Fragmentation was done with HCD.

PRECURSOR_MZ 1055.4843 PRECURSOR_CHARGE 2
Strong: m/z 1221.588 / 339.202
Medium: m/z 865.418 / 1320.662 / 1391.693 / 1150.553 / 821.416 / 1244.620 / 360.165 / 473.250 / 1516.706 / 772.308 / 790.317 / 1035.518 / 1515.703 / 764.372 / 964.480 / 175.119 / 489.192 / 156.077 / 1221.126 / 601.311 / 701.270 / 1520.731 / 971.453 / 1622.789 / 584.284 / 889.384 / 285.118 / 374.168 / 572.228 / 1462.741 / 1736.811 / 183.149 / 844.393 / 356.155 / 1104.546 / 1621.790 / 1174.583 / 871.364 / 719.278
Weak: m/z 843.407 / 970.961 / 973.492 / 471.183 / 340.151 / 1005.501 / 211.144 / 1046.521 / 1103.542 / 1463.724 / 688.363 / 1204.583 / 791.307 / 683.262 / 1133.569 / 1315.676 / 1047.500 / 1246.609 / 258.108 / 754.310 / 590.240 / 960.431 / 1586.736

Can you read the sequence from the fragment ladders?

The precursor sits at m/z 1055.4843 with charge 2+, so the neutral mass is 2108.954 Da.

The y ions, taken from the C-terminus, build up from water plus a proton (19.018):
y1 156.077: +137.059 = H
y3 360.165: +204.088 = possibly F + G
y4 473.250: +113.085 = L/I
y5 601.311: +128.061 = Q
y6 764.372: +163.061 = Y
y7 865.418: +101.046 = T
y8 964.480: +99.062 = V
y9 1035.518: +71.038 = A
y10 1150.553: +115.035 = D
y11 1221.588: +71.035 = A
y12 1320.662: +99.074 = V
y13 1391.693: +71.031 = A
y14 1520.731: +129.038 = possibly E
y15 1621.790: +101.059 = T
y16 1736.811: +115.021 = D
Last y -> MH+ (whole peptide): 373.15 = a gap, left open

From the N-terminus, the b series, with one proton (1.007) as its origin:
b(n) 374.168: +373.161 = a gap, left open
b(n) 489.192: +115.024 = D
b(n) 590.240: +101.048 = T
b(n) 719.278: +129.038 = possibly E
b(n) 790.317: +71.039 = A
b(n) 889.384: +99.067 = V
b(n) 960.431: +71.047 = A

That gives [373.161]DT[129.038]AVADAVTYQL[204.088]H; these steps do not settle the rest. Read L as L or I.

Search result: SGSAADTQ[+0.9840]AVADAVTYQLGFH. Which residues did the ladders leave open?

SGSAA weighs 373.160, for the gap of 373.161.
Q[+0.9840] weighs 129.043, for the gap of 129.038.
GF weighs 204.090, for the gap of 204.088.
Total: 2108.965 Da calculated, 2108.954 Da from the precursor.

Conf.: 0.90
Fragment annotation: 156.077: y1, 258.108: internal AAD, 285.118: b4-H2O, 356.155: b5-H2O, 360.165: y3, 374.168: b5, 471.183: b6-H2O, 473.250: y4, 489.192: b6, 572.228: b7-H2O, 584.284: y5-NH3, 590.240: b7, 601.311: y5, 701.270: b8-H2O, 719.278: b8, 764.372: y6, 772.308: b9-H2O, 790.317: b9, 865.418: y7, 871.364: b10-H2O, 889.384: b10, 960.431: b11, 964.480: y8, 1035.518: y9, 1150.553: y10, 1221.588: y11, 1320.662: y12, 1391.693: y13, 1520.731: y14, 1621.790: y15, 1622.789: y15 isotope, 1736.811: y16